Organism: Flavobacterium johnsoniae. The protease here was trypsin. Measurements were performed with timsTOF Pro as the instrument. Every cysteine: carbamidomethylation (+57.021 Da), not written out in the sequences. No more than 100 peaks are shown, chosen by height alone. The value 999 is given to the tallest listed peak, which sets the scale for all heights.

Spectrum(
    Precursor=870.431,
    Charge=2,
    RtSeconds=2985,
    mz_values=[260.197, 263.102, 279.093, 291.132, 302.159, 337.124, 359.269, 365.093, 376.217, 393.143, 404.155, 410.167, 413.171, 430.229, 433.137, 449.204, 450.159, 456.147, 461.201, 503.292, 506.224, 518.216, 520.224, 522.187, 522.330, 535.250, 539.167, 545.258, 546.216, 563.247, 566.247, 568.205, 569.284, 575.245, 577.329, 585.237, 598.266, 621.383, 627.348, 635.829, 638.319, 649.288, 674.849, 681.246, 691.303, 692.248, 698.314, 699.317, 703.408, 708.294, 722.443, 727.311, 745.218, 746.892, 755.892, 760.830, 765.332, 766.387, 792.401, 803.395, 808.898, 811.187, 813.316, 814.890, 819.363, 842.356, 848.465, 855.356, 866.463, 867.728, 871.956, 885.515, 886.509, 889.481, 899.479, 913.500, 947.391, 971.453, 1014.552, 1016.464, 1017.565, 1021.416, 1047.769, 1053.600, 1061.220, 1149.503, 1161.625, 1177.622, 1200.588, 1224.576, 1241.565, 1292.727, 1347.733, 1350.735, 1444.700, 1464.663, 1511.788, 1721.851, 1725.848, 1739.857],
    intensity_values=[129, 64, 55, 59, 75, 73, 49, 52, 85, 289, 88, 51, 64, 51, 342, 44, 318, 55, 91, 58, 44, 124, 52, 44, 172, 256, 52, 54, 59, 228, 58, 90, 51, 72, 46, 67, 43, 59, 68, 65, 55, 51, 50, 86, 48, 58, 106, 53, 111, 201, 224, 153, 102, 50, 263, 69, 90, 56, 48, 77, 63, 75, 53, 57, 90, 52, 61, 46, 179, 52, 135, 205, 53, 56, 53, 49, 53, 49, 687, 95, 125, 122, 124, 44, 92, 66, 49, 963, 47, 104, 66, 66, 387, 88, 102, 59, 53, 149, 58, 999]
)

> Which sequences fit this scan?
NDYGLYEYTVYVLK - very strong

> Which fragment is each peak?
| m/z | ion |
|---|---|
| 260.197 | y2 |
| 359.269 | y3 |
| 393.143 | b3 |
| 433.137 | b4-NH3 |
| 449.204 | int(DYGL) |
| 450.159 | b4 |
| 522.330 | y4 |
| 535.250 | a5 |
| 546.216 | b5-NH3 |
| 563.247 | b5 |
| 708.294 | b6-H2O |
| 722.443 | y6 |
| 746.892 | y12-H2O^2+ |
| 755.892 | y12^2+ |
| 855.356 | b7 |
| 885.515 | y7 |
| 1014.552 | y8 |
| 1177.622 | y9 |
| 1347.733 | y11 |
| 1739.857 | precursor |

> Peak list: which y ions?
y2, y3, y4, y6, y7, y8, y9, y11 and y12.